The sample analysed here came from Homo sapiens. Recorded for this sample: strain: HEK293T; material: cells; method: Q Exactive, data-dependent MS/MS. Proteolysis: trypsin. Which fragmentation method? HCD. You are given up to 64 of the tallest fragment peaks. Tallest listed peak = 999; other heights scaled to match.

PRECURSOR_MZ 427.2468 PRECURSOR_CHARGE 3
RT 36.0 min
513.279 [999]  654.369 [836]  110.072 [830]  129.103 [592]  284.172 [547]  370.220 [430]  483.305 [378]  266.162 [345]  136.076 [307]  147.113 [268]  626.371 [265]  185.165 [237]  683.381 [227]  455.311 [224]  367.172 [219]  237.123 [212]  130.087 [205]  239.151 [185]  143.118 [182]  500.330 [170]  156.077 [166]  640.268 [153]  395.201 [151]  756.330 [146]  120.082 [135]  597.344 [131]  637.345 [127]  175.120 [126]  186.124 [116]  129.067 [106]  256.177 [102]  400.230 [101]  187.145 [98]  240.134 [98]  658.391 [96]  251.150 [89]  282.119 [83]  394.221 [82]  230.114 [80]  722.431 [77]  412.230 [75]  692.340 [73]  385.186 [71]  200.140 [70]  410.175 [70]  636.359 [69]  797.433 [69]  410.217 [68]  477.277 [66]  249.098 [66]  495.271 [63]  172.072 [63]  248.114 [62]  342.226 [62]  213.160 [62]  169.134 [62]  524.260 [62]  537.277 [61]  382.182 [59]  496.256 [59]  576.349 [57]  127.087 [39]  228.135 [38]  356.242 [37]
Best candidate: VRNINGITQHK
Conf.: 0.99
Modified residues: none; Chemical formula: C54H94N20O16; Theoretical neutral mass: 1278.7157 Da; Explained intensity: 68%; Source protein: Serrate RNA effector molecule homolog (SRRT, Q9BXP5); Location: 504-514; Species: Homo sapiens; Order not fixed by the main ion series: V1-R2
Marked peaks:
513.279 [999](y4)  654.369 [836](b6)  110.072 [830](H immonium)  129.103 [592](y1-H2O)  284.172 [547](y2)  370.220 [430](b3)  483.305 [378](b4)  266.162 [345](y2-H2O)  136.076 [307](n/a)  147.113 [268](y1)  626.371 [265](a6)  185.165 [237](n/a)  683.381 [227](y6)  455.311 [224](a4)  367.172 [219](int. TQH)  237.123 [212](n/a)  130.087 [205](y1-NH3)  239.151 [185](b2-NH3)  143.118 [182](n/a)  500.330 [170](n/a)  156.077 [166](n/a)  640.268 [153](n/a)  395.201 [151](y3-NH3)  756.330 [146](n/a)  120.082 [135](n/a)  597.344 [131](b5)  637.345 [127](b6-NH3)  175.120 [126](n/a)  186.124 [116](n/a)  129.067 [106](n/a)  256.177 [102](b2)  400.230 [101](n/a)  187.145 [98](n/a)  240.134 [98](n/a)  658.391 [96](n/a)  251.150 [89](n/a)  282.119 [83](n/a)  394.221 [82](y3-H2O)  230.114 [80](int. TQ)  722.431 [77](n/a)  412.230 [75](y3)  692.340 [73](n/a)  385.186 [71](n/a)  200.140 [70](int. NI-CO)  410.175 [70](n/a)  636.359 [69](b6-H2O)  797.433 [69](y7)  410.217 [68](n/a)  477.277 [66](n/a)  249.098 [66](n/a)  495.271 [63](y4-H2O)  172.072 [63](int. NG)  248.114 [62](n/a)  342.226 [62](a3)  213.160 [62](n/a)  169.134 [62](n/a)  524.260 [62](n/a)  537.277 [61](n/a)  382.182 [59](n/a)  496.256 [59](y4-NH3)  576.349 [57](n/a)  127.087 [39](n/a)  228.135 [38](int. NI)  356.242 [37](n/a)